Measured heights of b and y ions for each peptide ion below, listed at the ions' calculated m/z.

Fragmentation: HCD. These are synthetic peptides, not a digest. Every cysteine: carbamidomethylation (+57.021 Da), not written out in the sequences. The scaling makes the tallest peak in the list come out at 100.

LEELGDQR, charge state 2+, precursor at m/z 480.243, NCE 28
175.119 3 y1+
238.117 1 y4++
243.134 61 b2+
294.659 3 y5++
303.178 38 y2+
359.180 1 y6++
372.177 25 b3+
418.204 4 y3+
423.701 1 y7++
475.226 47 y4+
485.261 3 b4+
588.310 38 y5+
657.309 1 b6+
717.353 100 y6+
846.395 28 y7+

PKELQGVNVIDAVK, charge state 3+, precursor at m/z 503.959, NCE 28
147.113 25 y1+
226.155 11 b2+
273.168 4 y5++
317.218 10 y3+
322.703 5 y6++
355.198 4 b3+
376.719 19 b7++
379.724 10 y7++
432.245 33 y4+
433.740 25 b8++
468.282 7 b4+
483.274 13 b9++
545.329 71 y5+
596.340 11 b5+
597.330 7 b11++
644.398 32 y6+
653.362 22 b6+
706.909 8 y13++
752.430 19 b7+
758.441 100 y7+
866.473 15 b8+
914.531 9 y9+
965.541 6 b9+

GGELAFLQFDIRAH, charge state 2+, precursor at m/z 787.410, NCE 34
115.050 20 b2+
156.077 21 y1+
227.114 8 y2+
244.093 74 b3+
357.177 28 b4+
428.214 28 b5+
443.730 3 y7++
496.299 100 y4+
500.272 4 y8++
573.806 6 y9++
575.282 15 b6+
609.325 4 y10++
611.326 25 y5+
665.867 2 y11++
688.366 4 b7+
758.394 42 y6+
816.425 2 b8+
886.453 68 y7+
999.537 69 y8+
1146.605 67 y9+
1217.643 43 y10+
1330.727 4 y11+
1347.706 4 b12+
1418.743 2 b13+